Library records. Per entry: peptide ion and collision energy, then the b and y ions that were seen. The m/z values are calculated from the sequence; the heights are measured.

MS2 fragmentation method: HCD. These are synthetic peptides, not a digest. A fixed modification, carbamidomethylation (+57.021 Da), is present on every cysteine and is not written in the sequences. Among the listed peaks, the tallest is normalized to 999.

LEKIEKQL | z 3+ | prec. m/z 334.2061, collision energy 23
```
132.102, 130 = y1
243.134, 140 = b2
260.160, 90 = y2
371.229, 240 = b3
379.742, 290 = y6++
388.255, 100 = y3
435.258, 999 = b7++
444.263, 989 = y7++
517.298, 150 = y4
613.356, 60 = b5
630.382, 230 = y5
741.451, 50 = b6
```

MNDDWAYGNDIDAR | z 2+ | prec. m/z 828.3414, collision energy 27
```
175.119, 60 = y1
246.091, 140 = b2
246.156, 260 = y2
361.118, 100 = b3
361.183, 110 = y3
474.267, 90 = y4
476.145, 270 = b4
589.294, 70 = y5
662.224, 130 = b5
703.337, 100 = y6
733.261, 180 = b6
760.358, 889 = y7
762.821, 30 = y13++
896.324, 60 = b7
923.422, 999 = y8
994.459, 889 = y9
1180.538, 220 = y10
1295.565, 100 = y11
1410.592, 120 = y12
```

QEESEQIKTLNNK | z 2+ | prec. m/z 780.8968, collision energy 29
```
147.113, 200 = y1
258.108, 420 = b2
261.156, 480 = y2
375.199, 549 = y3
387.151, 230 = b3
474.183, 100 = b4
488.283, 280 = y4
587.825, 270 = y10++
589.330, 949 = y5
603.226, 110 = b5
652.346, 360 = y11++
707.844, 230 = b12++
716.868, 300 = y12++
717.425, 999 = y6
731.284, 110 = b6
830.509, 450 = y7
844.368, 80 = b7
958.568, 320 = y8
1087.611, 290 = y9
1174.643, 629 = y10
1303.685, 519 = y11
```

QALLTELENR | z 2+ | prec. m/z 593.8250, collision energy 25
```
175.119, 29 = y1
200.103, 285 = b2
289.162, 114 = y2
313.187, 371 = b3
381.193, 29 = y6++
418.204, 157 = y3
426.271, 71 = b4
437.735, 86 = y7++
494.277, 29 = y8++
527.319, 29 = b5
531.289, 243 = y4
660.331, 414 = y5
761.379, 999 = y6
874.463, 442 = y7
987.547, 357 = y8
1058.584, 43 = y9
```

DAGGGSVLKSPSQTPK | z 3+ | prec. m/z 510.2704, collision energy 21
```
187.071, 180 = b2
244.093, 20 = b3
329.182, 10 = y6++
436.745, 10 = y8++
493.287, 20 = y9++
542.822, 10 = y10++
586.338, 20 = y11++
614.848, 40 = y12++
643.359, 100 = y13++
657.357, 20 = y6
671.870, 999 = y14++
744.389, 10 = y7
```

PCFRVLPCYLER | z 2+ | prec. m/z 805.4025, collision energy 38
```
175.119, 999 = y1
258.091, 669 = b2
304.162, 70 = y2
387.210, 70 = b6++
417.246, 60 = y3
515.752, 210 = b8++
561.260, 220 = b4
580.309, 60 = y4
660.329, 170 = b5
676.861, 190 = y10++
740.340, 80 = y5
756.876, 60 = y11++
773.413, 420 = b6
837.392, 859 = y6
950.476, 350 = y7
1030.496, 200 = b8
1049.545, 430 = y8
1193.559, 110 = b9
1306.644, 100 = b10
1435.686, 160 = b11
```

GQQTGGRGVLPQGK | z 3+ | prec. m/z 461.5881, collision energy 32
```
147.113, 140 = y1
186.087, 679 = b2
204.134, 539 = y2
215.126, 50 = y4++
314.146, 50 = b3
332.193, 70 = y3
429.246, 999 = y4
456.275, 80 = y9++
484.785, 679 = y10++
535.309, 959 = y11++
542.330, 170 = y5
599.339, 849 = y12++
698.420, 30 = y7
841.427, 10 = b9
968.564, 90 = y10
1051.564, 100 = b11
```

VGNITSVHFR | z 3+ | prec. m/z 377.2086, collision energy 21
```
157.097, 160 = b2
175.119, 30 = y1
230.127, 30 = y3++
271.140, 60 = b3
279.661, 20 = y4++
322.187, 60 = y2
323.177, 40 = y5++
373.701, 250 = y6++
430.243, 190 = y7++
459.246, 140 = y3
478.253, 20 = b9++
487.264, 230 = y8++
515.775, 999 = y9++
558.315, 70 = y4
645.347, 230 = y5
746.394, 440 = y6
859.478, 40 = y7
```